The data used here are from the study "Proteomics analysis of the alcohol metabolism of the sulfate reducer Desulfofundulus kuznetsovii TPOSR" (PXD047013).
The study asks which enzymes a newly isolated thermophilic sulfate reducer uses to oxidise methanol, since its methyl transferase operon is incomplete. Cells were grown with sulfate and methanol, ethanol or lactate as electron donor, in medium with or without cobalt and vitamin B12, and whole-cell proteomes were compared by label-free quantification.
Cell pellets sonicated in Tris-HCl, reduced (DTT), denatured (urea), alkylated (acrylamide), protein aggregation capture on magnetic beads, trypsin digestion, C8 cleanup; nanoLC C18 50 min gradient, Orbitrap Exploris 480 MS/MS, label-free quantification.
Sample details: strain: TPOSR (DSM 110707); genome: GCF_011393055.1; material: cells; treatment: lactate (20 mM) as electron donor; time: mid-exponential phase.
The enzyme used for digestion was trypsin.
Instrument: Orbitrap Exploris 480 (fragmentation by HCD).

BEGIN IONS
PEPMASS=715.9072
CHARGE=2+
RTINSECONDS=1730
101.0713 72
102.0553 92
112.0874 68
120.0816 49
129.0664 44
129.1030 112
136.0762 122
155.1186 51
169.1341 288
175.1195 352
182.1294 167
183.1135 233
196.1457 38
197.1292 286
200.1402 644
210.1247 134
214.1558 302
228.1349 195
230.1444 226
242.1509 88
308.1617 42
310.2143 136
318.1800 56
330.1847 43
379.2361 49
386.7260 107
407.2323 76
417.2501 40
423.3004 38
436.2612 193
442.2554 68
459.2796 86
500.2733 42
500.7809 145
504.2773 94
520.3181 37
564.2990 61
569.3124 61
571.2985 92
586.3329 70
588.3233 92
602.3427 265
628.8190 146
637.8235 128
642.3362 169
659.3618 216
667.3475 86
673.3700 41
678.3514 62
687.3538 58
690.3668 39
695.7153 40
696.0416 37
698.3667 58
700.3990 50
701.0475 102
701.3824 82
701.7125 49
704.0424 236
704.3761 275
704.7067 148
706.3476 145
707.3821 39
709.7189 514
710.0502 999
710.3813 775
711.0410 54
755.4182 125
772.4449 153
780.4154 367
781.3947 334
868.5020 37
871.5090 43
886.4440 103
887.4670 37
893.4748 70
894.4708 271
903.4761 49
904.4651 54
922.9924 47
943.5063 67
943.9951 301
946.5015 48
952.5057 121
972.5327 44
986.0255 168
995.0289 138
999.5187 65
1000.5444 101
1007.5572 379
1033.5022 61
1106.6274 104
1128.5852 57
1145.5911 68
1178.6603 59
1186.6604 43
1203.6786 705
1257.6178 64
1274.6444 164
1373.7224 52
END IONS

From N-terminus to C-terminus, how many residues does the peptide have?
Its length is 13 residues.

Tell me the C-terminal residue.
Residue: lysine (K).

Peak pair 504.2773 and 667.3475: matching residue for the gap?
Delta = 163.0702; match: tyrosine (Y) (residue mass 163.0633).

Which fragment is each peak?
318.1800 is y3 | 417.2501 is y4 | 504.2773 is y5 | 667.3475 is y6 | 781.3947 is y7 | 894.4708 is y8 | 1007.5572 is y9 | 1106.6274 is y10 | 1203.6786 is y11 | 602.3427 is y11²⁺ | 228.1349 is b2 | 129.1030 is y1-H2O | 1186.6604 is y11-NH3 | 210.1247 is b2-H2O | 308.1617 is b3-NH3 | 407.2323 is b4-NH3 | 520.3181 is b5-NH3 | 101.0713 is a1 | 200.1402 is a2 | 310.2143 is internal-PVL | 423.3004 is internal-PVLI | 136.0762 is immonium Y

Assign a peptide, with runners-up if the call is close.
- QVPVLINYSVGNK - 0.99

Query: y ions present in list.
y3, y4, y5, y6, y7, y8, y9, y10 and y11.

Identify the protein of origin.
DNA methylase (GFC01_08440, A0A6N7IS57, Desulfofundulus thermobenzoicus), residues 471 to 483.

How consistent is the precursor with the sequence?
The deviation from the calculated m/z of 715.9037 is +4.8 ppm.

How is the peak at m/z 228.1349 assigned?
That's b2 at m/z 228.1349, in other words the first 2 residues (QV), charge 1+.